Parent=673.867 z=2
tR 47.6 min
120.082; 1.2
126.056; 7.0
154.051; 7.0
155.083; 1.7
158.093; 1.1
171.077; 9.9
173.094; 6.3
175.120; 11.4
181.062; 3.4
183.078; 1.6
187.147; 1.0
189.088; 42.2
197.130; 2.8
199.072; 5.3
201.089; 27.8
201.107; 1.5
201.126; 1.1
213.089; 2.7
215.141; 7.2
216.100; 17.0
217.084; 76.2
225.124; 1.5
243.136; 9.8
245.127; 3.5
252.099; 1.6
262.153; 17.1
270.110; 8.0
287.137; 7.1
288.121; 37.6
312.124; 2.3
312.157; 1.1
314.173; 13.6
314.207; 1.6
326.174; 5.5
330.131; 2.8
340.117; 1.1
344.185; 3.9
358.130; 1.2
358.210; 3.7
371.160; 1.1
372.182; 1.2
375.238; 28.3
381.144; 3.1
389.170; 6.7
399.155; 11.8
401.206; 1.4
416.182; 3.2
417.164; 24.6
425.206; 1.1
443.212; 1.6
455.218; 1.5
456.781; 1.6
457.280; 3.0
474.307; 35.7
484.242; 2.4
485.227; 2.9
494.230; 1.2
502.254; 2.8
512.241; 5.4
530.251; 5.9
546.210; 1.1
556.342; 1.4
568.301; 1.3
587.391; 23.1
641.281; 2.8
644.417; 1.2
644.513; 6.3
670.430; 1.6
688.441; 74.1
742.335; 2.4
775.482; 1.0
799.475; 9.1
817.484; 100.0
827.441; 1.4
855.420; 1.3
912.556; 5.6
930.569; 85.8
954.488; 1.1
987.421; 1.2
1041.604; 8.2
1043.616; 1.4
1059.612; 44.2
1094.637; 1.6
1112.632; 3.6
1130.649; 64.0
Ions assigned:
- 158.093: y1-NH3
- 173.094: int(Q(+0.98)A-CO)
- 175.120: y1
- 187.147: int(TL-CO)
- 189.088: a2
- 197.130: int(TL-H2O)
- 199.072: b2-H2O
- 201.089: int(Q(+0.98)A)
- 201.126: int(LS)
- 215.141: int(TL)
- 217.084: b2
- 225.124: int(EL-H2O)
- 243.136: int(EL)
- 245.127: y2-NH3
- 262.153: y2
- 270.110: b3-H2O
- 288.121: b3
- 312.124: int(Q(+0.98)AE-H2O)
- 314.173: int(AEL)
- 326.174: int(LET-H2O)
- 330.131: int(Q(+0.98)AE)
- 344.185: int(LET)
- 358.210: y3-NH3
- 372.182: int(ELE)
- 375.238: y3
- 389.170: a4
- 399.155: b4-H2O
- 417.164: b4
- 456.781: y8-H2O 2+
- 457.280: y4-NH3
- 474.307: y4
- 502.254: a5
- 512.241: b5-H2O
- 530.251: b5
- 587.391: y5
- 641.281: b6-H2O
- 670.430: y6-H2O
- 688.441: y6
- 742.335: b7-H2O
- 799.475: y7-H2O
- 817.484: y7
- 855.420: b8-H2O
- 912.556: y8-H2O
- 930.569: y8
- 954.488: b9-H2O
- 1041.604: y9-H2O
- 1059.612: y9
- 1112.632: y10-H2O
- 1130.649: y10
Assignment: SQ(+0.98)AELETLVLSR [99%]
Modifications: deamidation on Q2; Molecular formula: C57H99N15O22; Monoisotopic mass: 1345.7089 Da; Protein: Perilipin-5 (PLIN5, Q00G26); Position in protein: 277-288; Organism: Homo sapiens; Stretches of unproven order: S1-Q2

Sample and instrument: In terms of species, the sample is from Homo sapiens. The proteins underwent trypsin digestion. The method of fragmentation was HCD.